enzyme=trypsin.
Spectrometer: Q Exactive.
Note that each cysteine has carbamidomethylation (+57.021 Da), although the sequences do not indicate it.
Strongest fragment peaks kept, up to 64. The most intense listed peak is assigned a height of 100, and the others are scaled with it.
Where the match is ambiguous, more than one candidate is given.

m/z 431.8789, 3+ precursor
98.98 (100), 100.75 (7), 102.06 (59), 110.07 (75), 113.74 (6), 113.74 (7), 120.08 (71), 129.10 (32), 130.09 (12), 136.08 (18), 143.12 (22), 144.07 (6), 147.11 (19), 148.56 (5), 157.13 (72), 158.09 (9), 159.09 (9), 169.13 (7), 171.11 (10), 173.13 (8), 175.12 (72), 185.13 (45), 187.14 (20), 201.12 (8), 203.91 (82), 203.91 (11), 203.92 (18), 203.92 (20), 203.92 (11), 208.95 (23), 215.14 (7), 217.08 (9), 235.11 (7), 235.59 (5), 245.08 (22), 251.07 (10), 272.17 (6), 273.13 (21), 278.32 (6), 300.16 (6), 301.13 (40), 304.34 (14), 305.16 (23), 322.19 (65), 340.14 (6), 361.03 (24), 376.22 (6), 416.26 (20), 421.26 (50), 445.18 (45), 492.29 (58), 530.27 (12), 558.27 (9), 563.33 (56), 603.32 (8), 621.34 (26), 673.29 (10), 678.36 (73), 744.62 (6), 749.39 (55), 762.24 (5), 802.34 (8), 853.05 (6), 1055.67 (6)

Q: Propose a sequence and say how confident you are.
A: HYSGLDEAVFR (confident, 99%)

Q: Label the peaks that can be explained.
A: 102.06 imm E, 110.07 imm H, 120.08 imm F, 136.08 imm Y, 158.09 y1-NH3, 175.12 y1, 273.13 a2, 300.16 int(EAV), 301.13 b2, 305.16 y2-NH3, 322.19 y2, 421.26 y3, 445.18 b4, 492.29 y4, 530.27 a5, 558.27 b5, 603.32 y5-H2O, 621.34 y5, 673.29 b6, 802.34 b7

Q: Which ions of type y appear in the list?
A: y1, y2, y3, y4 and y5.

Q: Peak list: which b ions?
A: b2, b4, b5, b6 and b7.